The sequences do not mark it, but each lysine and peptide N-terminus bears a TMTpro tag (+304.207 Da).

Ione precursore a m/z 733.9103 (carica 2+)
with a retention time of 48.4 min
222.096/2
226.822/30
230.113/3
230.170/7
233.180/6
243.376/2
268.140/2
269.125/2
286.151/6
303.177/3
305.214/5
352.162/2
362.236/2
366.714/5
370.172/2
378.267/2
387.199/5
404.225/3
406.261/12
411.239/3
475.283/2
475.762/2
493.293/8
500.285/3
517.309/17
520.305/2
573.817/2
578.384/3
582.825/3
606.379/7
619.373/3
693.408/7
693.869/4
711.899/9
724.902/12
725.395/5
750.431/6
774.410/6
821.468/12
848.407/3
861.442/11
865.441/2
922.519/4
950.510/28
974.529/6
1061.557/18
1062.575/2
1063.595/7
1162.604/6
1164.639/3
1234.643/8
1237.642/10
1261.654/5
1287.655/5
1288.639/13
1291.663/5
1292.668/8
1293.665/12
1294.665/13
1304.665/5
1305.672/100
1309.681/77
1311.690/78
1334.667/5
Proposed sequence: TSLSGAELTQR (confidence 99%)
Modifications: only the fixed ones
Elemental formula: C55[13C]7H108N16[15N]2O22
Theoretical neutral mass: 1465.8061 Da
Explained intensity: 31%
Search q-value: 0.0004
Taxon: Bdellovibrio bacteriovorus
Residues the ladder does not order: Q10-R11
Explained peaks: 286.151 (y2-17), 303.177 (y2), 305.214 (whole tag), 378.267 (a1), 387.199 (y3-17), 404.225 (y3), 406.261 (b1), 475.283 (b2-18), 493.293 (b2), 500.285 (y4-17), 517.309 (y4), 578.384 (a3), 606.379 (b3), 693.408 (b4), 724.902 (prec-18^2), 725.395 (prec-17^2), 750.431 (b5), 774.410 (y7), 821.468 (b6), 861.442 (y8), 922.519 (a7), 950.510 (b7), 974.529 (y9), 1061.557 (y10), 1063.595 (b8), 1164.639 (b9)

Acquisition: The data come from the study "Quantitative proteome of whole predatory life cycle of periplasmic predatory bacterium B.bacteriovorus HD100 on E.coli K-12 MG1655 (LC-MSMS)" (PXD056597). The specimen is from Bdellovibrio bacteriovorus HD100. Recorded for this sample: strain: HD100 and K-12 MG1655; material: cell pellet; genotype: wild type; medium: Ca/HEPES buffer. Proteolysis was carried out with trypsin. For these measurements the instrument was Orbitrap Fusion Lumos.